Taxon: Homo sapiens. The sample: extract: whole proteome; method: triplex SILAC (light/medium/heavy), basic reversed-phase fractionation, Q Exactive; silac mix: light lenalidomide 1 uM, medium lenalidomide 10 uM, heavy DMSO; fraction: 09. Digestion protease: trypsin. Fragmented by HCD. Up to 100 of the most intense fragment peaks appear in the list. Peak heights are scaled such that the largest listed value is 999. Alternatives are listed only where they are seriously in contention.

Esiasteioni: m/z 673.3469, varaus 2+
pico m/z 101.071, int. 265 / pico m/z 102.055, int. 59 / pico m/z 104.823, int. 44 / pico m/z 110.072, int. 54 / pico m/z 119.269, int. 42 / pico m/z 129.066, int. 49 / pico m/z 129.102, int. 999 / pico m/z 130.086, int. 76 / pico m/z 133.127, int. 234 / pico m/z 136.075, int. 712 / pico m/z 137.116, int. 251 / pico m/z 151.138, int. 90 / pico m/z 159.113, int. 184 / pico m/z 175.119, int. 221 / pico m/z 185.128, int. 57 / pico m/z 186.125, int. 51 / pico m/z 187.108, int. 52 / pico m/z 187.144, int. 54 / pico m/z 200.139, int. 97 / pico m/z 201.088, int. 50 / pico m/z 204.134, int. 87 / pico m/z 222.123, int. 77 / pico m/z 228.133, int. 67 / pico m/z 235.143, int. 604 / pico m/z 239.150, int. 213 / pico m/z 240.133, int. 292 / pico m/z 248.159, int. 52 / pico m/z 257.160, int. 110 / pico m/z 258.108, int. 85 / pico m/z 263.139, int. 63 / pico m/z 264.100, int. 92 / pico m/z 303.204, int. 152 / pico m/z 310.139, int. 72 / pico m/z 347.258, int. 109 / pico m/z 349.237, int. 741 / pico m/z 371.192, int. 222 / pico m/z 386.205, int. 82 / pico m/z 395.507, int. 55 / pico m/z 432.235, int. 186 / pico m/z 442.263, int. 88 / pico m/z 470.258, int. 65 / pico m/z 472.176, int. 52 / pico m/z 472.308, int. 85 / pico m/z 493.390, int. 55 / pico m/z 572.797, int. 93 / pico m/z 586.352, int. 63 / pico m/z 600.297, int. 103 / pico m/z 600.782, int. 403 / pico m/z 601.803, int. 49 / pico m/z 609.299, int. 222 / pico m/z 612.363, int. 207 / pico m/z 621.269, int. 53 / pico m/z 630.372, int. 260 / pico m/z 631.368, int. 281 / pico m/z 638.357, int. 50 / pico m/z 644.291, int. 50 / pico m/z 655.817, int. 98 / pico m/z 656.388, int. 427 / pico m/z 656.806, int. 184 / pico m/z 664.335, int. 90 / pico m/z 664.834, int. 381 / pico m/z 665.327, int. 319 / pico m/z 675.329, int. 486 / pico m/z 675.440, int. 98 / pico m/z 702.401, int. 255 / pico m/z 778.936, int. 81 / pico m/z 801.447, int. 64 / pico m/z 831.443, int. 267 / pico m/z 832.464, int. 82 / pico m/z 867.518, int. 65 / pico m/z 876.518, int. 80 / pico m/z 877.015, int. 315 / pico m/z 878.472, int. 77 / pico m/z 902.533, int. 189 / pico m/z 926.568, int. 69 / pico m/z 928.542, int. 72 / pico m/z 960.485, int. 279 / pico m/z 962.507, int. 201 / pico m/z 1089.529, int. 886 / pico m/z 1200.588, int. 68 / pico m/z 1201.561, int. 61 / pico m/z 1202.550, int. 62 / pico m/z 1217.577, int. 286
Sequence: KQEEEAAKWAR
Assignment confidence: 99%
Mods: none; Chemical formula: C58H92N18O19; Calculated monoisotopic mass: 1344.6786 Da; Mass error: +0.5 ppm; Matched intensity: 33%; Protein match: GRB10-interacting GYF protein 2 (GIGYF2, Q6Y7W6); Observed mass: 1344.679 Da; Stretches of unproven order: A7-K8, W9-A10
Ions assigned:
mz,ion
101.07,imm(Q)
102.06,imm(E)
175.12,y1
239.15,b2-H2O
240.13,b2-NH3
257.16,b2
386.21,b3
432.24,y3
600.30,y10-H2O 2+
600.78,y10-NH3 2+
609.30,y10 2+
631.37,y5
644.29,b5
664.34,prec-H2O 2+
664.83,prec-NH3 2+
702.40,y6
831.44,y7
960.49,y8
1089.53,y9
1217.58,y10